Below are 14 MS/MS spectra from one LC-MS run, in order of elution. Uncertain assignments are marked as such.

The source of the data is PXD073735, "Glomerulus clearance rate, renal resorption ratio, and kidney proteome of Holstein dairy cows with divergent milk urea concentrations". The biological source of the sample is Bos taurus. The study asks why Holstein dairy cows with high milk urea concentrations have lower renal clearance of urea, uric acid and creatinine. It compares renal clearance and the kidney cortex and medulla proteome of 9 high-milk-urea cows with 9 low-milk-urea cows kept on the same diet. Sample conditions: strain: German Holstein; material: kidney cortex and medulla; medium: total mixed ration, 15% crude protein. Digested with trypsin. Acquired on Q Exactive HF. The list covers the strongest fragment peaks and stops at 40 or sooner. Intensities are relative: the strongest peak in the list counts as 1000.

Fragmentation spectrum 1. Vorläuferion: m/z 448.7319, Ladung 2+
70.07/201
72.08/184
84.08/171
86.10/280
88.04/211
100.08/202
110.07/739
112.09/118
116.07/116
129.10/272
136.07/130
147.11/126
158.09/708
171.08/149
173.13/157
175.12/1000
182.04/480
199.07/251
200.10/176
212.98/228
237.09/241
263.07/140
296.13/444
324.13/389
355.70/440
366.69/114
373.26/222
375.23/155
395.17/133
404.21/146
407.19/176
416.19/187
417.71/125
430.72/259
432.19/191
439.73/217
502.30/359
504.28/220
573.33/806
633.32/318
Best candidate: (fo)-TGHAEVVR
Estimated confidence: strong
Modifications: formylation on the N-terminus
Error: -2.2 ppm
Bond coverage: 5 of 7
Peak identities: y1 = 175.12, y3 = 373.26, y4 = 502.30, y5 = 573.33, y6^2 = 355.70, b3 = 324.13, b4 = 395.17, y1-NH3 = 158.09, a3 = 296.13, p-H2O^2 = 439.73, imm(V) = 72.08, imm(H) = 110.07, imm(R-NH3) = 112.09

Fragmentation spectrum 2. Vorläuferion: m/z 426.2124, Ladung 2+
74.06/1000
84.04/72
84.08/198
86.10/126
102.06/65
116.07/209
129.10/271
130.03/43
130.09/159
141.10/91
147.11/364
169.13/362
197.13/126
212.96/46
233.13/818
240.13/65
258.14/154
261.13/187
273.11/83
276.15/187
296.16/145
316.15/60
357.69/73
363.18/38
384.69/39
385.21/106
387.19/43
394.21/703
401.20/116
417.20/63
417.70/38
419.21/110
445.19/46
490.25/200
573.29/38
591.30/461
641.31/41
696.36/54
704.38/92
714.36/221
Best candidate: M(ox)LTAE(me)EK
Estimated confidence: strong
Modifications: oxidation on M1 and methylation on E5
Error: -0.4 ppm
Bond coverage: 6 of 6
Peak identities: y1 = 147.11, y2 = 276.15, y3 = 419.21, y4 = 490.25, y5 = 591.30, y6 = 704.38, b2 = 261.13, y1-H2O = 129.10, y1-NH3 = 130.09, y2-H2O = 258.14, y3-H2O = 401.20, y5-H2O = 573.29, b2-CH4SO = 197.13, b6-CH4SO = 641.31, a2 = 233.13, p-CH4SO^2 = 394.21, p-H2O^2 = 417.20, p-NH3^2 = 417.70, int(E(me)E) = 273.11, int(TAE(me)) = 316.15, int(TAE(me)E) = 445.19, imm(T) = 74.06, imm(E-H2O) = 84.04, imm(K-NH3) = 84.08, imm(L/I) = 86.10, imm(E) = 102.06

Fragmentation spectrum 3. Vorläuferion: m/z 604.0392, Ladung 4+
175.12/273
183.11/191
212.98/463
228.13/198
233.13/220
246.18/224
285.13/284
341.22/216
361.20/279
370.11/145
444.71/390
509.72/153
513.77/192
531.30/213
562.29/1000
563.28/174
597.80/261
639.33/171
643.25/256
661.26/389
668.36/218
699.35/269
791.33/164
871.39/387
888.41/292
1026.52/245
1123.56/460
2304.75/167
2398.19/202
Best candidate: FHDSSSPLM(ox)VTAPSAEAHWAVR with an M+1 precursor
Estimated confidence: strong
Modifications: oxidation on M9
Bond coverage: 10 of 21
Peak identities: y1 = 175.12, y4 = 531.30, y5 = 668.36, y9 = 1026.52, y9^2 = 513.77, y10 = 1123.56, y10^2 = 562.29, y11^2 = 597.80, b2 = 285.13, b6 = 661.26, b8 = 871.39, b9^2 = 509.72, y12-H2O^2 = 639.33, b6-H2O = 643.25

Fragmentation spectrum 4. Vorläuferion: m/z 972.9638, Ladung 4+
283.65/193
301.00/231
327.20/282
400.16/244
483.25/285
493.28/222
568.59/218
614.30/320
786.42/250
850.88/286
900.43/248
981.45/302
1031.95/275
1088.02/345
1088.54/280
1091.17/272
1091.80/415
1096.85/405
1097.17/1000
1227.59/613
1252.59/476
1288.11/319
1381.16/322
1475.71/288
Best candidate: ATTVAGVPC(pam)QEWAAQ(deam)EPHQHSIFTPETNPQSGLER
Estimated confidence: weak
Also possible: ATTVAGVPC(pam)QEWAAQEPHQ(deam)HSIFTPETNPQSGLER [very weak]
Peak identities for the first candidate: y7 = 786.42, y11 = 1227.59, y11^2 = 614.30, y13 = 1475.71, y19^2 = 1088.02, y22^2 = 1252.59, y23^2 = 1288.11, y24^2 = 1381.16, y28^3 = 1097.17, b6-H2O = 483.25, int(VAGV) = 327.20, int(PC(pam)Q) = 400.16

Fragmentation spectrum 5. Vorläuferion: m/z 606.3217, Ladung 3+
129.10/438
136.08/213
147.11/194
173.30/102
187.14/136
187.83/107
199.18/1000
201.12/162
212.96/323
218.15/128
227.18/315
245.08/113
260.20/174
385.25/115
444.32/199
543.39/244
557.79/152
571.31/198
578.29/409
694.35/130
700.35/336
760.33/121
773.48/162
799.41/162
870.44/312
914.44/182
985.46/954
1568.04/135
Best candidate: KDEVVEVDEETVAILK with an M+1 precursor
Estimated confidence: very strong
Modifications: none
Bond coverage: 9 of 15
Peak identities: y1 = 147.11, y2 = 260.20, y3^2 = 187.14, y4 = 444.32, y5 = 543.39, y7 = 773.48, b5 = 571.31, b6 = 700.35, b8 = 914.44, y1-H2O = 129.10

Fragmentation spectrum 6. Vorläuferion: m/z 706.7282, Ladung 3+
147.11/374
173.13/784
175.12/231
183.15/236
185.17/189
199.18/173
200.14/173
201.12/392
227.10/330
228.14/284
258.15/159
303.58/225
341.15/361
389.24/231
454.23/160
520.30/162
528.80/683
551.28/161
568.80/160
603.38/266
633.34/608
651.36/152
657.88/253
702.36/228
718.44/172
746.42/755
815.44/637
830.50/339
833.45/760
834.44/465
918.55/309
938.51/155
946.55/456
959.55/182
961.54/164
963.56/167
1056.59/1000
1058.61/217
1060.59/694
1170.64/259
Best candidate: AREYLISLNPENLTILEK with an M+2 precursor
Estimated confidence: very strong
Modifications: none
Bond coverage: 10 of 17
Peak identities: y1 = 147.11, y3 = 389.24, y5 = 603.38, y7 = 830.50, y8 = 959.55, y9 = 1056.59, y9^2 = 528.80, y10 = 1170.64, b5 = 633.34, b6 = 746.42, b7 = 833.45, b8 = 946.55, b9 = 1060.59, y2-H2O = 258.15, y9-NH3^2 = 520.30, b7-H2O = 815.44, int(IS-CO) = 173.13, int(LN-CO) = 200.14, int(IS) = 201.12, int(PE) = 227.10, int(LN) = 228.14, int(NPE) = 341.15, int(LNPE) = 454.23

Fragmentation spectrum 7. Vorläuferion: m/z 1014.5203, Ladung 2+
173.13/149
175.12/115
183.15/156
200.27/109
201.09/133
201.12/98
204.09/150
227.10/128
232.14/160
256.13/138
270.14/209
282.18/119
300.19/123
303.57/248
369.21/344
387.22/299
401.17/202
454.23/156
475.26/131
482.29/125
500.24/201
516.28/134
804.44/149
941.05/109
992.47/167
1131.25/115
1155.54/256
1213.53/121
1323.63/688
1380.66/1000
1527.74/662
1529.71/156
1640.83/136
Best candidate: ISSVLFGPAYTC(pam)LEAATGR with an M+1 precursor
Estimated confidence: very strong
Modifications: propionamide on C12
Bond coverage: 10 of 18
Peak identities: y1 = 175.12, y2 = 232.14, y5 = 475.26, y9 = 992.47, y10 = 1155.54, y12 = 1323.63, y13 = 1380.66, y14 = 1527.74, y15 = 1640.83, b2 = 201.12, b4 = 387.22, b3-H2O = 270.14, b4-H2O = 369.21, b5-H2O = 482.29, a2 = 173.13, int(EA) = 201.09, int(SVL-H2O) = 282.18, int(SVL) = 300.19

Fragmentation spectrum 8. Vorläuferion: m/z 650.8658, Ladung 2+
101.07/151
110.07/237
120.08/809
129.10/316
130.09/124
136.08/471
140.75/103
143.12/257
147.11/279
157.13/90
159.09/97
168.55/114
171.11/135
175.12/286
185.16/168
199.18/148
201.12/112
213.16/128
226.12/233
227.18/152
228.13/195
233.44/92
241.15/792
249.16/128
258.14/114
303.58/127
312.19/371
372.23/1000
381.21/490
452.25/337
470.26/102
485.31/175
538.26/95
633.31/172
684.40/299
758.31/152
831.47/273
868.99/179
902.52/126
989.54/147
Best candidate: (fo)-VIASAFAQIPQK
Estimated confidence: strong
Modifications: formylation on the N-terminus
Error: -1.3 ppm
Bond coverage: 8 of 11
Peak identities: y1 = 147.11, y3 = 372.23, y4 = 485.31, y6 = 684.40, y7 = 831.47, y8 = 902.52, y9 = 989.54, b2 = 241.15, b3 = 312.19, b5 = 470.26, y1-H2O = 129.10, y1-NH3 = 130.09, y2-NH3 = 258.14, b4-H2O = 381.21, b5-H2O = 452.25, a2 = 213.16, int(PQ) = 226.12, imm(Q) = 101.07, imm(F) = 120.08

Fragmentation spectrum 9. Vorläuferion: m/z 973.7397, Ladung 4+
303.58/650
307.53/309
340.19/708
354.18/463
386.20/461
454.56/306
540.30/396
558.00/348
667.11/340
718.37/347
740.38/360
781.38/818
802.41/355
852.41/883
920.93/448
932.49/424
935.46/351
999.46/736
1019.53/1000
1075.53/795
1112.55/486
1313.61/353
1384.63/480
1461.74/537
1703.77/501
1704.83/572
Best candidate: SLPEIWTLTPQQSSATPVLGPNSTANSIM(ox)ASYQQQK with an M+2 precursor
Estimated confidence: strong
Modifications: oxidation on M29
Bond coverage: 9 of 35
Peak identities: y6 = 781.38, y7 = 852.41, y8 = 999.46, y9 = 1112.55, y11 = 1313.61, y12 = 1384.63, y17^2 = 920.93, y20^2 = 1075.53, b5 = 540.30, y3-NH3 = 386.20, y8-CH4SO = 935.46, int(LPE) = 340.19, int(PQQ) = 354.18

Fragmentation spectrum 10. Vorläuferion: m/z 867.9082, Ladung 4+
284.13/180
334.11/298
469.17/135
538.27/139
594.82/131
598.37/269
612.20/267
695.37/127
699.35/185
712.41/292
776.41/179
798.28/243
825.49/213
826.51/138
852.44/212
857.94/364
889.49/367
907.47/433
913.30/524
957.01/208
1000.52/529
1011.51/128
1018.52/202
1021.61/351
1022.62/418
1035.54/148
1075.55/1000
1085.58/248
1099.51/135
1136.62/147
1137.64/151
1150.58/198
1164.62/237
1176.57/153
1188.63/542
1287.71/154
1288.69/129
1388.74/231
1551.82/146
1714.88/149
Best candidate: AM(ox)DYDWDPEGTGLSVVYYTVLGEGSNSGAIKR with an M+2 precursor
Estimated confidence: very strong
Modifications: oxidation on M2
Bond coverage: 17 of 31
Peak identities: y9 = 889.49, y10 = 1018.52, y11 = 1075.55, y11^2 = 538.27, y12 = 1188.63, y12^2 = 594.82, y13 = 1287.71, y14 = 1388.74, y15 = 1551.82, y15^2 = 776.41, y16 = 1714.88, y16^2 = 857.94, y17^2 = 907.47, y18^2 = 957.01, y19^2 = 1000.52, y21^2 = 1085.58, y23^2 = 1164.62, b3 = 334.11, b5 = 612.20, b6 = 798.28, b7 = 913.30, int(PEG) = 284.13

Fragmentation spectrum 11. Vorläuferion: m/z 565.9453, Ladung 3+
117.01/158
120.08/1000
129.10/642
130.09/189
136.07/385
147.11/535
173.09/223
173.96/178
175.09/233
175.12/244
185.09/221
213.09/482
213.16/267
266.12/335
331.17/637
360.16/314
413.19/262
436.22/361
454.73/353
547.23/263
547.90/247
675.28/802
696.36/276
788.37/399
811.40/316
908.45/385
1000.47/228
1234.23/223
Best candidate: AGHFFDLPDFLSW(ox)K
Estimated confidence: moderate
Peak identities: y1 = 147.11, y3 = 436.22, y5 = 696.36, y6 = 811.40, y7 = 908.45, y7^2 = 454.73, b3 = 266.12, b4 = 413.19, b6 = 675.28, b7 = 788.37, b9 = 1000.47, y1-H2O = 129.10, y1-NH3 = 130.09, y2-H2O = 331.17, int(PD-CO) = 185.09, int(PD) = 213.09, int(PDF) = 360.16, int(HFFD) = 547.23, imm(F) = 120.08

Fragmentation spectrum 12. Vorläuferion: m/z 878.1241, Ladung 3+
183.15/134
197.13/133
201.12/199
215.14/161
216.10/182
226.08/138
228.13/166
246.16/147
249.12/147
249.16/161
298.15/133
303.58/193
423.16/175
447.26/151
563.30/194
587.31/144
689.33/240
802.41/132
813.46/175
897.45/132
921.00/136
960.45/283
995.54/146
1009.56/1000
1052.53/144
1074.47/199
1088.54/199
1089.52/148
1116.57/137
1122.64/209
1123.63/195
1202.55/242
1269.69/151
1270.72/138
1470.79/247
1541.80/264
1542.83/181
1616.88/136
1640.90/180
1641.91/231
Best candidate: GNQSAWFTVVASNFLPVHITSLDK with an M+1 precursor
Estimated confidence: strong
Modifications: none
Bond coverage: 8 of 23
Peak identities: y5 = 563.30, y7 = 813.46, y9 = 1009.56, y10 = 1122.64, y13 = 1470.79, y14 = 1541.80, y15 = 1640.90, y17^2 = 921.00, y15 13C = 1641.91

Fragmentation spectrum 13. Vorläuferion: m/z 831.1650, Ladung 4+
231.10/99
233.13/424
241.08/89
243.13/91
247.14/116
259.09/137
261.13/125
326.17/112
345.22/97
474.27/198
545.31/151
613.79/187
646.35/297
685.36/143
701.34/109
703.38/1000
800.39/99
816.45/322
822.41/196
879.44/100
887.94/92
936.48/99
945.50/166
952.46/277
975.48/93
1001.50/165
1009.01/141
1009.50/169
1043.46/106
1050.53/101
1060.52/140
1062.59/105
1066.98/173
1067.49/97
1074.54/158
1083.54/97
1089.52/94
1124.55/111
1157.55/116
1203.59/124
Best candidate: M(ox)IPAAHFFEKVESSALELTEEELGTAEAVR with an M+1 precursor
Estimated confidence: strong
Modifications: oxidation on M1
Bond coverage: 13 of 29
Peak identities: y3 = 345.22, y4 = 474.27, y5 = 545.31, y6 = 646.35, y7 = 703.38, y8 = 816.45, y9 = 945.50, y10 = 1074.54, y11 = 1203.59, b2 = 261.13, b16^2 = 887.94, b17^2 = 952.46, b18^2 = 1009.01, y7-H2O = 685.36, b15-H2O^2 = 822.41, b16-NH3^2 = 879.44, b19-H2O^2 = 1050.53, a2 = 233.13, int(TE) = 231.10, int(EE-H2O) = 241.08, int(LE) = 243.13, int(EE) = 259.09

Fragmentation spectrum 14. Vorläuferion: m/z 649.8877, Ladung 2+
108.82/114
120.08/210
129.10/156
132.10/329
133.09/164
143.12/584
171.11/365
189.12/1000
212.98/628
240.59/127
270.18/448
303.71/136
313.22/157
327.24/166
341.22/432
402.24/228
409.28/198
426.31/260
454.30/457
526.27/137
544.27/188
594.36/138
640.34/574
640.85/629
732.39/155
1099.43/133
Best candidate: GLVALITGGASGLGL
Estimated confidence: very strong
Modifications: none
Error: +0.2 ppm
Bond coverage: 7 of 14
Peak identities: y1 = 132.10, y2 = 189.12, y9 = 732.39, b2 = 171.11, b3 = 270.18, b4 = 341.22, b5 = 454.30, a2 = 143.12, a4 = 313.22, a5 = 426.31